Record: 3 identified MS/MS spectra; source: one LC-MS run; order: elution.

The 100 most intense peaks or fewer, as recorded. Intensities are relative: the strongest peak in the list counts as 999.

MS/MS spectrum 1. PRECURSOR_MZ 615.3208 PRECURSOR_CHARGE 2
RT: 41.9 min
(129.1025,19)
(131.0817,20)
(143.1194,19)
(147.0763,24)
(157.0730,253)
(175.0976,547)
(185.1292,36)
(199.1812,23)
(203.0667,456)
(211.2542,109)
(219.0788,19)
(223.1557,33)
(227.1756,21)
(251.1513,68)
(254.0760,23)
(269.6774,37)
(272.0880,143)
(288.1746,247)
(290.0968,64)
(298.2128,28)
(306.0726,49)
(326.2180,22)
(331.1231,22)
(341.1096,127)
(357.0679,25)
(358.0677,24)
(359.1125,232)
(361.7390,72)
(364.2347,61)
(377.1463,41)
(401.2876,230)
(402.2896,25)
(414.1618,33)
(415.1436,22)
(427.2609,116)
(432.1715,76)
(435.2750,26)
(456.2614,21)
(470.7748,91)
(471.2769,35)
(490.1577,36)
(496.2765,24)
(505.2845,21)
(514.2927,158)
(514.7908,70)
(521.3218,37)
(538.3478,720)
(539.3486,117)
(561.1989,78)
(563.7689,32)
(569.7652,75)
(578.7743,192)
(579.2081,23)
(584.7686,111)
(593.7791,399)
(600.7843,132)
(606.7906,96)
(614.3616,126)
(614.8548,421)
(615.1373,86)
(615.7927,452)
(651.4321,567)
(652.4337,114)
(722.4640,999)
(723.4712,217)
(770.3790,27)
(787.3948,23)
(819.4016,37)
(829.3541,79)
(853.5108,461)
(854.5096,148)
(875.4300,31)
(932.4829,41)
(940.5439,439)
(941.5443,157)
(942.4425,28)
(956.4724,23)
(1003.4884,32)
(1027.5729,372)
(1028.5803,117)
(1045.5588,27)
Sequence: SDSSMALHIIR (0.99)
Monoisotopic mass: 1228.6234 Da | Share of listed intensity explained: 60%
Peaks accounted for: y6 722.46; y4 538.35; y5 651.43; y7 853.51; b2 203.07; y8 940.54; y9 1027.57; y3 401.29; y6 isotope 723.47; y9^2+ 514.29; y8 isotope 941.54; y7 isotope 854.51; b3-H2O 272.09; y9 isotope 1028.58; y4 isotope 539.35; y7^2+ 427.26; y5 isotope 652.43; y8^2+ 470.77; b8 829.35; b6-H2O 561.20; y6^2+ 361.74; y9^2+ isotope 514.79; internal LH 251.15; b3 290.10; internal LHI 364.23; y4-NH3 521.32; b5-H2O 490.16; internal AL 185.13; y8^2+ isotope 471.28; internal LH-CO 223.16; b9 942.44; internal ALHI 435.28; y3 isotope 402.29; b6 579.21; internal II-CO 199.18; y5^2+ 326.22; internal II 227.18; y9-H2O^2+ 505.28; internal SM 219.08

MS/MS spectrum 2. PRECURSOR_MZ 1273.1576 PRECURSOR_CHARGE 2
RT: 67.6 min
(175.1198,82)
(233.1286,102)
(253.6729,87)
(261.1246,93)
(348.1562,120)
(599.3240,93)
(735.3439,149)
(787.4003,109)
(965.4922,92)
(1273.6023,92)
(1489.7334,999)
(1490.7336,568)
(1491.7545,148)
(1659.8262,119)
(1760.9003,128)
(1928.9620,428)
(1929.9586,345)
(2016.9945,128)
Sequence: VGIPYSPATGLPIESQTVSQMVDR (0.90)
Monoisotopic mass: 2544.2894 Da | Share of listed intensity explained: 83%
Peaks accounted for: y13 1489.73; y13 isotope 1490.73; y18 1928.96; y18 isotope 1929.96; y6 735.34; y16 1760.90; internal PYS 348.16; y15 1659.83; internal PY-CO 233.13; internal PY 261.12; b6-H2O 599.32; y1 175.12

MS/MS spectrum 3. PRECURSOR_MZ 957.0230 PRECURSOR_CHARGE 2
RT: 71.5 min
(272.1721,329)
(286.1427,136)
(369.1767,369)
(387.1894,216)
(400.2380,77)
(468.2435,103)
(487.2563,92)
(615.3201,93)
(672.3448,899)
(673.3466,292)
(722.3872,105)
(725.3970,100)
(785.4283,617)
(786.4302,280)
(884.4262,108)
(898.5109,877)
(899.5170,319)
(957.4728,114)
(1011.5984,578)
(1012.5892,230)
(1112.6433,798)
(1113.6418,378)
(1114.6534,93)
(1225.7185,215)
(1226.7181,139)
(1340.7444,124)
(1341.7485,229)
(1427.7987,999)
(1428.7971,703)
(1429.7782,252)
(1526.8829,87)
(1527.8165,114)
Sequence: GDLTVSDLTIILGQSQPR (0.99)
Monoisotopic mass: 1912.0266 Da | Share of listed intensity explained: 89%
Peaks accounted for: y13 1427.80; y6 672.34; y8 898.51; y10 1112.64; y13 isotope 1428.80; y7 785.43; y9 1011.60; y10 isotope 1113.64; b4-H2O 369.18; y2 272.17; y8 isotope 899.52; y6 isotope 673.35; y7 isotope 786.43; b4 387.19; y11 1225.72; y11 isotope 1226.72; b3 286.14; y12 1340.74; b9-H2O 884.43; b5-H2O 468.24; y10 2nd isotope 1114.65; y5 615.32; y4 487.26; y14 1526.88; y3 400.24

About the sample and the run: Derived from Brucella abortus. Recorded for this sample: strain: 104-M; material: cells. Digestion was done with trypsin. The peptides were measured on Q Exactive.